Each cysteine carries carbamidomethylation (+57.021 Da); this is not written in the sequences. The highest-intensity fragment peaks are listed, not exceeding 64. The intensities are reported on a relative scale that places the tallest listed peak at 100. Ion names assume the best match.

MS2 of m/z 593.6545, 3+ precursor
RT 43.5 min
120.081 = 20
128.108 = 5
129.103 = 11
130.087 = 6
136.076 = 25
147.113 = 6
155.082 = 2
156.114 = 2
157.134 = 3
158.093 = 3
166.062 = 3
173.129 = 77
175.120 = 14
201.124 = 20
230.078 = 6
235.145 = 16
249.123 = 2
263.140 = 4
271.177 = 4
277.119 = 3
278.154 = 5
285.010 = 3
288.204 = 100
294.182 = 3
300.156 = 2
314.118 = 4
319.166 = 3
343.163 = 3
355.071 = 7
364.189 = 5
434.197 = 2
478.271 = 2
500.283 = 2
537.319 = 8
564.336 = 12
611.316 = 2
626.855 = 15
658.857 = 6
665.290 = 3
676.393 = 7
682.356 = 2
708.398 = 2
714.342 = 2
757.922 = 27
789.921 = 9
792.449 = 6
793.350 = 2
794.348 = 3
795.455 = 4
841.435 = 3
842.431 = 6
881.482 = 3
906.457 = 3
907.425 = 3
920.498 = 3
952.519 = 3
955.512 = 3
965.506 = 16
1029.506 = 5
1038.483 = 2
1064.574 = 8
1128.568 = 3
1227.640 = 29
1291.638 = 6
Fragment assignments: y1 +R 175.12, y2 +L 288.20, y4 +PD 500.28, y11^2 658.86, y13^2 +YV 789.92, b2 +TV 201.12, b3 +Y 364.19, y1-NH3 158.09, y2-NH3 271.18, y7-NH3 881.48, y8-NH3 952.52, y11-CH4SO^2 626.86, y13-CH4SO^2 757.92, a2 173.13, int(VY-CO) 235.15, int(VY) 263.14, immonium Y 136.08
Leading candidate: TVYVSM[+15.9949]IALERPDLR
Est. probability: 90%
Calculated mass: 1777.9397 Da | Precursor mass error: +1.1 ppm | Intensity explained: 57% | Bonds covered: 6 of 14 | From protein: 26S proteasome non-ATPase regulatory subunit 6 (PSMD6, Q15008) | Position in protein: 223-237 | Order taken from the database: T1-V2, S5-R11, P12-D13

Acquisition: In terms of species, the sample is from Homo sapiens. The fragments were produced by HCD.